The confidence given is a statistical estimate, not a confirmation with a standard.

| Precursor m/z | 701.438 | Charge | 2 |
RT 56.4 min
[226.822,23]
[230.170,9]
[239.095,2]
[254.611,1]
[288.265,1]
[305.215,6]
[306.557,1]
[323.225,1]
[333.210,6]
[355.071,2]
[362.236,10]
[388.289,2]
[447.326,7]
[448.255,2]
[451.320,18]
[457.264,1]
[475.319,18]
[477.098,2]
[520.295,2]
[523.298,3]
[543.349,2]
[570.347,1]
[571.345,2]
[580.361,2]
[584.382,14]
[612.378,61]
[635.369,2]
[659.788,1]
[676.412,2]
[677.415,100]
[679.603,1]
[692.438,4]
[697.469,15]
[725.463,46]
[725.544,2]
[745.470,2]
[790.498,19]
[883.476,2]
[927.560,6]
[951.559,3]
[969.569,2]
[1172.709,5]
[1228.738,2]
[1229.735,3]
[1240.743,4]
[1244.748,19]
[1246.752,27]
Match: (tmtpro)-GLHLPEK(tmtpro) - confident, 99%
Calculated monoisotopic mass: 1400.8637 Da
Explained intensity: 70%
Cleavages seen: 6 of 6
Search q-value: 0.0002
Neutral mass: 1400.861 Da
Order not fixed by the main ion series: none
What each peak is:
- 677.415: y3
- 612.378: b3
- 725.463: b4
- 790.498: y4
- 475.319: b2
- 451.320: y1
- 697.469: a4
- 584.382: a3
- 362.236: b1
- 447.326: a2
- 927.560: y5
- 305.215: whole tag
- 692.438: precursor-18(2+)
- 951.559: b6
- 580.361: y2

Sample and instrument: Protease for the digest: trypsin. The spectra were recorded on Orbitrap Fusion Lumos.